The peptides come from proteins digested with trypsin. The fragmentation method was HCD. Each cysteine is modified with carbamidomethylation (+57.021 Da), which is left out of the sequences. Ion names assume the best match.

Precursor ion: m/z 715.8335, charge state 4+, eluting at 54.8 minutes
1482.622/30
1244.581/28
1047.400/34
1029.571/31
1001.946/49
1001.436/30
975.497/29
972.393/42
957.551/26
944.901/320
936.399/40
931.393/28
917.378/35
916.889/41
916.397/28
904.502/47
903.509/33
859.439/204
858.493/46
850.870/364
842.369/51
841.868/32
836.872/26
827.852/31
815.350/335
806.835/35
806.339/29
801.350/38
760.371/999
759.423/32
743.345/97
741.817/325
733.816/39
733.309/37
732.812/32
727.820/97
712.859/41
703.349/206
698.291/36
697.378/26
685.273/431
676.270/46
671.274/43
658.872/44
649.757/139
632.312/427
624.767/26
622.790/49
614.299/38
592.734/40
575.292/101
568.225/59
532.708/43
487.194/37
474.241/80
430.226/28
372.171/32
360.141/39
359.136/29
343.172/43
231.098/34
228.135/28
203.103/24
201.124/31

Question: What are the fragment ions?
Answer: [(474.241, "y4"), (575.292, "y5 +T"), (632.312, "y6 +G"), (703.349, "y7 +A"), (760.371, "y8 +G"), (859.439, "y9 +V"), (430.226, "y9++"), (372.171, "b3 +FSH"), (487.194, "b4 +D"), (1047.400, "b10"), (592.734, "b11++ +H"), (649.757, "b12++ +N"), (685.273, "b13++ +A"), (1482.622, "b14 +I"), (741.817, "b14++"), (815.350, "b15++ +F"), (850.870, "b16++ +A"), (916.397, "b17++ +M"), (944.901, "b18++ +G"), (1001.436, "b19++ +L"), (343.172, "y3-NH3"), (614.299, "y6-H2O"), (743.345, "y8-NH3"), (676.270, "b13-H2O++"), (732.812, "b14-H2O++"), (733.309, "b14-NH3++"), (806.339, "b15-H2O++"), (806.835, "b15-NH3++"), (841.868, "b16-H2O++"), (228.135, "internal VGA"), (733.816, "b14-NH3++ iso1"), (842.369, "b16-H2O++ iso1"), (1001.946, "b19++ iso1")]

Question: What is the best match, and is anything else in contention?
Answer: FSHDSDADTAHNAIFAMGLVGAGTNNAR (very strong, 99%)